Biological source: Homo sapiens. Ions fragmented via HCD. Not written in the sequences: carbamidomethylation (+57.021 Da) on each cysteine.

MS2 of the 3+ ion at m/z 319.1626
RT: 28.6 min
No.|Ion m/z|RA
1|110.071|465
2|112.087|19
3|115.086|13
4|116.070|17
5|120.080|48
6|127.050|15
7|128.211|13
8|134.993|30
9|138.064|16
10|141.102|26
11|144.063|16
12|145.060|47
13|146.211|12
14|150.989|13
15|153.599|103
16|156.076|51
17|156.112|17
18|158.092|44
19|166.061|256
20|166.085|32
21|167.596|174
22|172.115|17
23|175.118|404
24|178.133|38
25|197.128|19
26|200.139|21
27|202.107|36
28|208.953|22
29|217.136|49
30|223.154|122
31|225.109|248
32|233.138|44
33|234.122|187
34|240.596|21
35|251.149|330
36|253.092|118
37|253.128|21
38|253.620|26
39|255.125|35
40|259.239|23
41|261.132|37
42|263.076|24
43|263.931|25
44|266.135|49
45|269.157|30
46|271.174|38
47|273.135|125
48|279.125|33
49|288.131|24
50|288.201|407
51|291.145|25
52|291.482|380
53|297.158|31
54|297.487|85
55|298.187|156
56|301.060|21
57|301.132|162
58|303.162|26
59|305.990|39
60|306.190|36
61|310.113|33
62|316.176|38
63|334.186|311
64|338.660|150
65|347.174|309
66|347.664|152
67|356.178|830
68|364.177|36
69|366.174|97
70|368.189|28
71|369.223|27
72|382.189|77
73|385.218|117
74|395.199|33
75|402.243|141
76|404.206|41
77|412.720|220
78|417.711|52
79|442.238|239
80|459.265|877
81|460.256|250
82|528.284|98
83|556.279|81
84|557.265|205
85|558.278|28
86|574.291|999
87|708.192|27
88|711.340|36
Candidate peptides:
#1 MIHN(+0.98)GNLR, 0.99
Mods: deamidation on N4; Formula: C39H66N14O12S; Monoisotopic mass: 954.4705 Da; Mass error: -4.8 ppm; Explained intensity: 58%; Cleavages seen: 7 of 7; Source protein: Arf-GAP with dual PH domain-containing protein 2 (ADAP2, Q9NPF8); Protein's organism: Homo sapiens; Measured neutral mass: 954.466 Da; Stretches of unproven order: none
Peak labels: 110.071 (H immonium), 112.087 (R-NH3 immonium), 158.092 (y1-NH3+), 175.118 (y1+), 217.136 (a2+), 223.154 (internal-IH-CO), 240.596 (b4-NH3++), 251.149 (internal-IH), 253.092 (internal-HN(+0.98)), 271.174 (y2-NH3+), 288.201 (y2+), 310.113 (internal-HN(+0.98)G), 347.664 (y6-NH3++), 356.178 (y6++), 364.177 (b3-H2O+), 366.174 (internal-IHN(+0.98)), 382.189 (b3+), 385.218 (y3-NH3+), 402.243 (y3+), 404.206 (y7-NH3++), 412.720 (y7++), 442.238 (y4-NH3+), 459.265 (y4+), 557.265 (y5-NH3+), 574.291 (y5+)